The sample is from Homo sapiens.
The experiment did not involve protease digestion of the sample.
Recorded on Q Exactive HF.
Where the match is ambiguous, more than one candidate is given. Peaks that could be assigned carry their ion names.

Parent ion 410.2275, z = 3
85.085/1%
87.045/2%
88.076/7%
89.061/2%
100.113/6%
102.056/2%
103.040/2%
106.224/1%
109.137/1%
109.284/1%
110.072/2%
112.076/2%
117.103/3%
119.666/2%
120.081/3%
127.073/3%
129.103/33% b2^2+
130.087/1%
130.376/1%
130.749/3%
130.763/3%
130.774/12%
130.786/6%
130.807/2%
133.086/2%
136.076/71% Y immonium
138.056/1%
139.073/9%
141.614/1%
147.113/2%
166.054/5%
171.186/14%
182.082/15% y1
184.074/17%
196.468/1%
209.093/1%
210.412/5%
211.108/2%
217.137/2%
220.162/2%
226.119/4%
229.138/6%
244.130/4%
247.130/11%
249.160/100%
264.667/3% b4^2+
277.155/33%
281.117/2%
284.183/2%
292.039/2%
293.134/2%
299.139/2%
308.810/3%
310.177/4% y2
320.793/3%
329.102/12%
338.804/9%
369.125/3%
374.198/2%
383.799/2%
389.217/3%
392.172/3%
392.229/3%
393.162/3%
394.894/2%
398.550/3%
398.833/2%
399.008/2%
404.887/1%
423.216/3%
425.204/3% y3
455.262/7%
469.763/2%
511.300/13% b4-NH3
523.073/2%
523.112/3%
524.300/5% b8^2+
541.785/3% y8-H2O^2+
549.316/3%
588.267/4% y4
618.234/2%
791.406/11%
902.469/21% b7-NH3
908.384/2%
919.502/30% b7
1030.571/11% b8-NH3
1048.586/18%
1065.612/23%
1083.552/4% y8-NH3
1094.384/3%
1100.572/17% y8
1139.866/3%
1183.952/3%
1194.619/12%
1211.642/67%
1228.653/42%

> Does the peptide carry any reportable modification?
None to report.

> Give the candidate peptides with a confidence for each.
1. KKRDIYDKY	99%